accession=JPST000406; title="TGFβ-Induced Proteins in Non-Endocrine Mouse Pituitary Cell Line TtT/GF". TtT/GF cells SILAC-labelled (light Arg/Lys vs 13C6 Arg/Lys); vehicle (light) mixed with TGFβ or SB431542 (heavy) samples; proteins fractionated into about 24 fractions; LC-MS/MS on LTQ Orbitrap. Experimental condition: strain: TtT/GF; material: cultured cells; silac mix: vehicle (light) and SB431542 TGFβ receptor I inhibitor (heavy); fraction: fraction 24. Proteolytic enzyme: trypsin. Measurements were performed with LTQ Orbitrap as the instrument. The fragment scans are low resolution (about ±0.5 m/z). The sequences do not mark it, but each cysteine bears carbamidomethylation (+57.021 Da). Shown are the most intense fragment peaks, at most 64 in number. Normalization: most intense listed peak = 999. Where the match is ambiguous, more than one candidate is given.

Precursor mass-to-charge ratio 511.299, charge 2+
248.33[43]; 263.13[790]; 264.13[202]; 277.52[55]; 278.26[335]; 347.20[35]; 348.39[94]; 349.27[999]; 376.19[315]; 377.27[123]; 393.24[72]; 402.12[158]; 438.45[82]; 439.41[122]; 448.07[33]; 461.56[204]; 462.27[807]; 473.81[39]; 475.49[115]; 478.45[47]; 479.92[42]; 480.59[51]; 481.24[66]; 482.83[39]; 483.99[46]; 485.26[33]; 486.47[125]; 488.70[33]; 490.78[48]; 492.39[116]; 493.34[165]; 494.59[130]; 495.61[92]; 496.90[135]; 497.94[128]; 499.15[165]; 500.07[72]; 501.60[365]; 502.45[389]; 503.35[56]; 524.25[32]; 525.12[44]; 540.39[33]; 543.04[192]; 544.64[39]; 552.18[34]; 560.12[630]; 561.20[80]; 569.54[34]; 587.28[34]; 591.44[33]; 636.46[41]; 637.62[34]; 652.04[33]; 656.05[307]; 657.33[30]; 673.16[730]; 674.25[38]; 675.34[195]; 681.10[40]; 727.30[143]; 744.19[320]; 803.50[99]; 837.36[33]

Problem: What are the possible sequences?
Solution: AFQNVIAPR[Label:13C(6)] (prob. 0.99)

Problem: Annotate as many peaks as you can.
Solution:
278.26: y2+
347.20: b3+
349.27: y3+
402.12: y7++
462.27: y4+
502.45: parent-H2O++
560.12: b5+
673.16: b6+
674.25: b6+ isotope
675.34: y6+
727.30: b7-NH3+
744.19: b7+
803.50: y7+

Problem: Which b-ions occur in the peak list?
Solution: b3, b5, b6 and b7.